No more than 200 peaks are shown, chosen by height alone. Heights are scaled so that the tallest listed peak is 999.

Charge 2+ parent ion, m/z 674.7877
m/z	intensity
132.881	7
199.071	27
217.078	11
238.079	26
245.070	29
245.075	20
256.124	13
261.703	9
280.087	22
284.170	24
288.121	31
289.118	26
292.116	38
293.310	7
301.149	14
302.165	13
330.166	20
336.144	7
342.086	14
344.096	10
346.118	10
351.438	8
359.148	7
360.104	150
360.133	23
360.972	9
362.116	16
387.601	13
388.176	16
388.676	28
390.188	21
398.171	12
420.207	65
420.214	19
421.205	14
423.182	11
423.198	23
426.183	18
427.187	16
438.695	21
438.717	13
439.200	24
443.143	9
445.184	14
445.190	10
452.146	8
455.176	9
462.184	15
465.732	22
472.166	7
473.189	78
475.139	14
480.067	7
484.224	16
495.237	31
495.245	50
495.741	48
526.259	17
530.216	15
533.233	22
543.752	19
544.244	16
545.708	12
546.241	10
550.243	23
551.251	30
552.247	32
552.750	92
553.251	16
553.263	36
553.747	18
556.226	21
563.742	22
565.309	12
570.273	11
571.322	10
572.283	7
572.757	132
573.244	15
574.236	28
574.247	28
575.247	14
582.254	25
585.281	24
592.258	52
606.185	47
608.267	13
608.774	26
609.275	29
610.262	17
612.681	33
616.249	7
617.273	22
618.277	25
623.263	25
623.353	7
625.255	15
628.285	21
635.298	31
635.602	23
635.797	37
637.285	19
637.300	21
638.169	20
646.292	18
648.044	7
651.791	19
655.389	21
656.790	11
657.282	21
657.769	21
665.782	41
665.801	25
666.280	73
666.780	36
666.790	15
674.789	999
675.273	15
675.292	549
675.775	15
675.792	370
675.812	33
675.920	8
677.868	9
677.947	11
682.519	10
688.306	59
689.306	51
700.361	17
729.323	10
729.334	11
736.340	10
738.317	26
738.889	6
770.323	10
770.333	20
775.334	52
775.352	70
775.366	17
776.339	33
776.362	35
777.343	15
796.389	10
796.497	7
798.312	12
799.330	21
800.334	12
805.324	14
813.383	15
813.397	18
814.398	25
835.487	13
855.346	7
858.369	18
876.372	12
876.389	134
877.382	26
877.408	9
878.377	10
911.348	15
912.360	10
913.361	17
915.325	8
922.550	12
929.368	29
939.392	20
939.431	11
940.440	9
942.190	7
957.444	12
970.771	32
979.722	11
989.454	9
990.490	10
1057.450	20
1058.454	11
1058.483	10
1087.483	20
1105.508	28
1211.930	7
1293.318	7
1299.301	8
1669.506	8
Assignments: y3 +SGE = 292.116; y4 +K = 420.207; y5 +M = 551.251; y6 +H = 688.306; y7 +S = 775.334; y7++ = 388.176; y8 +T = 876.389; y8++ = 438.695; y9 +L = 989.454; y9++ = 495.237; y10++ +D = 552.750; y11++ +E = 617.273; b2 +DE = 245.075; b3 +D = 360.104; b4 +L = 473.189; b5 +T = 574.236; b7 +SH = 798.312; b8 +M = 929.368; b9 +K = 1057.450; b10++ +S = 572.757; y5-H2O = 533.233; y6-NH3++ = 336.144; y8-H2O = 858.369; y10-NH3 = 1087.483; y10-H2O++ = 543.752; y10-NH3++ = 544.244; y11-H2O++ = 608.267; b3-H2O = 342.086; b4-H2O = 455.176; b5-H2O = 556.226; b8-H2O = 911.348; b10-H2O++ = 563.742; b11-H2O++ = 592.258; a2 = 217.078; a4 = 445.190; a5 = 546.241; a7 = 770.333; precursor-H2O++ = 665.782; precursor-NH3++ = 666.280; precursor++ = 674.789; internal-DLT = 330.166; y8++ M+1 = 439.200; y10++ M+1 = 553.251; precursor-NH3++ M+1 = 666.780; precursor++ M+1 = 675.292; precursor++ M+2 = 675.792; y6 M+1 = 689.306; y7 M+1 = 776.339; y7 M+2 = 777.343; b9 M+1 = 1058.454
Best match: DEDLTSHMKSGE
P(correct): 99%
Molecular formula: C53H85N15O24S
Calculated monoisotopic mass: 1347.5613 Da
Matched intensity: 61%
Bonds covered: 10 of 11
From protein: Osteopontin (Spp1, P10923)
Organism: Mus musculus
Stretches of unproven order: G11-E12

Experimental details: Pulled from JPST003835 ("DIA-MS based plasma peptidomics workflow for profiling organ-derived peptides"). Taxon: Mus musculus. The peptides were measured without protease digestion. The spectra were recorded on timsTOF HT.